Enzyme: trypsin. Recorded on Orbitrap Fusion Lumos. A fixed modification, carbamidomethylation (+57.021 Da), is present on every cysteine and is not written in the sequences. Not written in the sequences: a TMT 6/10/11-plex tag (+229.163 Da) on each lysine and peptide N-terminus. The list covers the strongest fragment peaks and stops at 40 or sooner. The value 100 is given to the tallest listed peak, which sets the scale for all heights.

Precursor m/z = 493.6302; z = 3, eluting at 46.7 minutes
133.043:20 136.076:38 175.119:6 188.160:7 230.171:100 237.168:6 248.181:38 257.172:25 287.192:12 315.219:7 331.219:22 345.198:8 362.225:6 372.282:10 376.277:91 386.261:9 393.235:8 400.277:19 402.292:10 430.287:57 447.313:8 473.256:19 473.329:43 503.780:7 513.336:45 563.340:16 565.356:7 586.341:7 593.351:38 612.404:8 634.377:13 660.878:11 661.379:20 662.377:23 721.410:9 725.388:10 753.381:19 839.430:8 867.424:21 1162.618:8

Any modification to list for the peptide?
No modification to report.

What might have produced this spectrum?
GIYASERPK (0.99)

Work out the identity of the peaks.
- y1 +K, 376.277
- y2 +P, 473.329
- y2++, 237.168
- y3++ +R, 315.219
- b1 +G, 287.192
- b2 +I, 400.277
- b3 +Y, 563.340
- b4 +A, 634.377
- b5 +S, 721.410
- b7++ +ER, 503.780
- y3-NH3, 612.404
- a2, 372.282
- immonium Y, 136.076
- whole tag, 230.171